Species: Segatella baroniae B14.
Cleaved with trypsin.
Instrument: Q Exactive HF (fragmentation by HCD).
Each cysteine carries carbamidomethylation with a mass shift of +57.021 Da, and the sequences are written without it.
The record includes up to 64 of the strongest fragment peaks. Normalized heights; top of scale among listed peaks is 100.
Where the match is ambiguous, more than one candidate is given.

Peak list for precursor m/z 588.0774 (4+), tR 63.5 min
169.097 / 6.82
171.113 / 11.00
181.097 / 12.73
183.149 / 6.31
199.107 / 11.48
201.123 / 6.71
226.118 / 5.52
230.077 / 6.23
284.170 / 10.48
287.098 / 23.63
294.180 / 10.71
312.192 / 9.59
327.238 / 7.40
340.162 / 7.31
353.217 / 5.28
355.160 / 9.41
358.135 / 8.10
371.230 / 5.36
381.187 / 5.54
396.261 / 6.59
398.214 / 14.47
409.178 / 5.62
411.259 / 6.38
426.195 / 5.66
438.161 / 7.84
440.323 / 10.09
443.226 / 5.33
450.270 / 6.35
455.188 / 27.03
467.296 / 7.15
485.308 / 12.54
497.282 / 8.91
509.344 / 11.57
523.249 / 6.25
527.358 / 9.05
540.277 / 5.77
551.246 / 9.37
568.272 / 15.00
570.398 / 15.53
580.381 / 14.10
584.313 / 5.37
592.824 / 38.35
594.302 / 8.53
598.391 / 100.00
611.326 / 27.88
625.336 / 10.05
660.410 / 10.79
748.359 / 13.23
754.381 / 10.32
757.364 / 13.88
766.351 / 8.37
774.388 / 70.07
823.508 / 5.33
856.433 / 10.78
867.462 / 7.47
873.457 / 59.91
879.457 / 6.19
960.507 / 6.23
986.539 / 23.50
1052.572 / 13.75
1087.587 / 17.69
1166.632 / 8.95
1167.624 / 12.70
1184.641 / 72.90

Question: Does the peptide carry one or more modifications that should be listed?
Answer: No, there is none to report.

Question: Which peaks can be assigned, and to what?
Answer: 284.170 -> y(2) +HK, 398.214 -> y(3) +N, 497.282 -> y(4) +V, 611.326 -> y(5) +N, 774.388 -> y(6) +Y, 873.457 -> y(7) +V, 986.539 -> y(8) +I, 1087.587 -> y(9) +T, 1184.641 -> y(10) +P, 592.824 -> y(10)^2, 327.238 -> b(3) +KVV, 440.323 -> b(4) +I, 527.358 -> b(5) +S, 598.391 -> b(6) +A, 823.508 -> b(9) +PAG, 1052.572 -> b(11) +ND, 381.187 -> y(3)-NH3, 594.302 -> y(5)-NH3, 757.364 -> y(6)-NH3, 856.433 -> y(7)-NH3, 1166.632 -> y(10)-H2O, 1167.624 -> y(10)-NH3, 584.313 -> y(10)-NH3^2, 509.344 -> b(5)-H2O, 580.381 -> b(6)-H2O, 570.398 -> a(6), 169.097 -> internal-AP, 171.113 -> internal-PT-CO, 181.097 -> internal-PT-H2O, 199.107 -> internal-PT, 201.123 -> internal-IS, 226.118 -> internal-PAG, 230.077 -> internal-ND, 287.098 -> internal-GND, 294.180 -> internal-LPT-H2O, 312.192 -> internal-LPT, 340.162 -> internal-PAGN, 358.135 -> internal-AGND, 371.230 -> internal-VISA, 411.259 -> internal-PTIV, 455.188 -> internal-PAGND, 568.272 -> internal-PAGNDL

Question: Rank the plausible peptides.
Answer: KVVISAPAGNDLPTIVYNVNHK 0.99

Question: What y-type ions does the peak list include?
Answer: y2, y3, y4, y5, y6, y7, y8, y9 and y10.

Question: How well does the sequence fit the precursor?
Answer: -2.0 ppm, based on a calculated m/z of 588.0786.